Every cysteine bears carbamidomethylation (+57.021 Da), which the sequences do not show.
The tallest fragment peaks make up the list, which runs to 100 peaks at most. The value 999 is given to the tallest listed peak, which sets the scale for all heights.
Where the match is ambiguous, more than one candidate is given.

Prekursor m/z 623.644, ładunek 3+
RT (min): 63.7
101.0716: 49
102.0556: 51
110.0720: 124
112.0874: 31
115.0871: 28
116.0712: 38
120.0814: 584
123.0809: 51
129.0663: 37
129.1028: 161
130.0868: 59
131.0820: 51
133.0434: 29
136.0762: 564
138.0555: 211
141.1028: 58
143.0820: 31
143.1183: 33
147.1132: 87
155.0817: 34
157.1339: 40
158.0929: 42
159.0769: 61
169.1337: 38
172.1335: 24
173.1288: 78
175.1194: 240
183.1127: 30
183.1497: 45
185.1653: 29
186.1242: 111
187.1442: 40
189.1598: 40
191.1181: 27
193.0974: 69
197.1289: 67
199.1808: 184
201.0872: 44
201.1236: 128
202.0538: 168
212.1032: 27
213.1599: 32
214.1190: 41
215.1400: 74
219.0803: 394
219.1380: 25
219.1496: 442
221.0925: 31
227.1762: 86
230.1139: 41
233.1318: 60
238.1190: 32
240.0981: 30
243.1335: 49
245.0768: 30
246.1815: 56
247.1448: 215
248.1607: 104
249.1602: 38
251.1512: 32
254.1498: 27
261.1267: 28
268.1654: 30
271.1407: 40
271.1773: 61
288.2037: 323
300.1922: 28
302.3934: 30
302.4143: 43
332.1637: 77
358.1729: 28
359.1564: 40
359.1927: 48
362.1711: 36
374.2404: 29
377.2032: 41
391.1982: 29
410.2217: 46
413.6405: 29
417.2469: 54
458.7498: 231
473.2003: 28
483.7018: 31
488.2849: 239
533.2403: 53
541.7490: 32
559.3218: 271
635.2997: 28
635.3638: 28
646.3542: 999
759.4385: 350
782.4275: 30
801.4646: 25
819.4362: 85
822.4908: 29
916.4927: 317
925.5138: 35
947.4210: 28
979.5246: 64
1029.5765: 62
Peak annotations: 175.1194 y1 +R; 288.2037 y2 +L; 417.2469 y3 +E; 488.2849 y4 +A; 559.3218 y5 +A; 646.3542 y6 +S; 759.4385 y7 +I; 979.5246 y9 +GY; 247.1448 b2 +VF; 362.1711 b3 +D; 947.4210 b8; 158.0929 y1-NH3; 271.1773 y2-NH3; 219.1496 a2; 115.0871 internal AA-CO; 131.0820 internal SA-CO; 143.0820 internal AA; 159.0769 internal SA; 173.1288 internal IS-CO; 183.1127 internal IS-H2O; 193.0974 internal GY-CO; 201.0872 internal AE; 201.1236 internal IS; 212.1032 internal SAA-H2O; 215.1400 internal EL-CO; 221.0925 internal GY; 230.1139 internal SAA; 243.1335 internal EL; 358.1729 internal DK(gg); 359.1564 internal SAAE; 473.2003 internal DK(gg)D; 102.0556 immonium E; 112.0874 immonium R-NH3; 120.0814 immonium F; 136.0762 immonium Y
Best candidate: VFDK(gg)DGNGYISAAELR
Reliability: 99%
Formula: C81H125N23O28; Theoretical neutral mass: 1867.9064 Da; Intensity explained: 56%; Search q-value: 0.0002; Order not shown by the fragments: V1-F2, K4-N7

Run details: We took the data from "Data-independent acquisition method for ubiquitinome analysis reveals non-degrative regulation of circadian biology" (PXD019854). The sample is from Homo sapiens. The sample: strain: U2OS; material: cells; treatment: MG132 (proteasome inhibitor); dose: 10 µM; time: 4 h; medium: DMEM with 10% fetal bovine serum; extract: diGly (K-ε-GG) antibody enrichment; fraction: pool P1. The protease used was trypsin. Instrument and fragmentation method: Q Exactive, HCD.